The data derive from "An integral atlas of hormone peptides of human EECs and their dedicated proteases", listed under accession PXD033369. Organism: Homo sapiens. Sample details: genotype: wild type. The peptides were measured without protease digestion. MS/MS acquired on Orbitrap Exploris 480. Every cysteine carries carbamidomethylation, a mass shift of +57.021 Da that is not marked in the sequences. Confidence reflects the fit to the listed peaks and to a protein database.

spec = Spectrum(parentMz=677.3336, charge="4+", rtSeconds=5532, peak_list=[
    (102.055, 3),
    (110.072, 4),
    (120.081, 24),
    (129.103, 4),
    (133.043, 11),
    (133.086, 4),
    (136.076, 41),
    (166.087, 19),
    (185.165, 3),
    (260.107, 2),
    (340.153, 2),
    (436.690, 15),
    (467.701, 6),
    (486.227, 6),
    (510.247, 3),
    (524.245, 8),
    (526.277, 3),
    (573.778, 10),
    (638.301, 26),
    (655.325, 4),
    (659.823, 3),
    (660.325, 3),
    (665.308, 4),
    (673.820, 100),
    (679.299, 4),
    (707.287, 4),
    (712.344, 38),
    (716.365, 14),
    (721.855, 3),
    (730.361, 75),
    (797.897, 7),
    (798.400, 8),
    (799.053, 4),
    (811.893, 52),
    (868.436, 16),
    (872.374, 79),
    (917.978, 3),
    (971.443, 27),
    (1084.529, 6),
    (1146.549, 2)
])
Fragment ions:
| m/z | ion |
|---|---|
| 166.087 | y1 |
| 526.277 | y4 |
| 655.325 | y5 |
| 712.344 | y6 |
| 872.374 | y7 |
| 436.690 | y7^2+ |
| 971.443 | y8 |
| 486.227 | y8^2+ |
| 1084.529 | y9 |
| 716.365 | y12^2+ |
| 467.701 | b8^2+ |
| 524.245 | b9^2+ |
| 1146.549 | b10 |
| 573.778 | b10^2+ |
| 638.301 | b11^2+ |
| 673.820 | b12^2+ |
| 730.361 | b13^2+ |
| 811.893 | b14^2+ |
| 868.436 | b15^2+ |
| 917.978 | b16^2+ |
| 665.308 | b12-NH3^2+ |
| 721.855 | b13-NH3^2+ |
| 260.107 | int. VC |
| 102.055 | E immonium |
| 110.072 | H immonium |
| 120.081 | F immonium |
| 133.043 | C(cam) immonium |
| 136.076 | Y immonium |
Proposed peptide: NQHLCGSHLVEALYLVCGERGFF, 99%
Modified residues: only the fixed ones
Formula: C120H180N34O34S2
Calculated mass: 2705.2843 Da
Error: +7.8 ppm
Intensity explained: 92%
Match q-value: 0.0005
Neutral mass: 2705.305 Da
Order not shown by the fragments: N1-H8, R20-F22